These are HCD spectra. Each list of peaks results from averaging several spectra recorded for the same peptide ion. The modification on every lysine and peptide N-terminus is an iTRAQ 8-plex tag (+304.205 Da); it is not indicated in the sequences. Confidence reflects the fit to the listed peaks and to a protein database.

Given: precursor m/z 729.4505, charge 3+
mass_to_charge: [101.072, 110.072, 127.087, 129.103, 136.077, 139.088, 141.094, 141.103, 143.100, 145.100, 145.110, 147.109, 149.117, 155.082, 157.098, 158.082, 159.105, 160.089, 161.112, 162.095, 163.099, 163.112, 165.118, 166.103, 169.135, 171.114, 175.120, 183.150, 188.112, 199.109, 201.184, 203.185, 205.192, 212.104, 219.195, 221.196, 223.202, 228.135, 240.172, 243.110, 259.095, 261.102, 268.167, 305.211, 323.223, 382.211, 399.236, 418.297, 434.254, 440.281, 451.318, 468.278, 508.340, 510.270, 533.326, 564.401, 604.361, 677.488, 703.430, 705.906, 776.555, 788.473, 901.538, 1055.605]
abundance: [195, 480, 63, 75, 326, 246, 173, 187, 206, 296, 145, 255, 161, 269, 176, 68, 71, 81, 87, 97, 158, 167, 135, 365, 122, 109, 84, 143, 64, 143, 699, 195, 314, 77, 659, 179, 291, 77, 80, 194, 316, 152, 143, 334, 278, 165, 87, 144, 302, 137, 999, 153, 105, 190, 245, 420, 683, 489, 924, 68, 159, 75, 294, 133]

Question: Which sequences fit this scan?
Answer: EVAVPTPGINQVLIK
Certainty: 0.99

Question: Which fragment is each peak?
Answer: 451.318 is y1+; 564.401 is y2+; 677.488 is y3+; 776.555 is y4+; 434.254 is b1+; 533.326 is b2+; 604.361 is b3+; 703.430 is b4+; 901.538 is b6+; 1055.605 is b8+; 268.167 is int AVP; 382.211 is int PGIN; 510.270 is int PGINQ; 101.072 is imm Q; 305.211 is intact tag

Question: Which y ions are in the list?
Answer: y1, y2, y3 and y4.

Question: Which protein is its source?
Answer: Uncharacterized zinc-type alcohol dehydrogenase-like protein YphC (yphC, P77360), residues 19 to 33.

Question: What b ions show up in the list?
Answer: b1, b2, b3, b4, b6 and b8.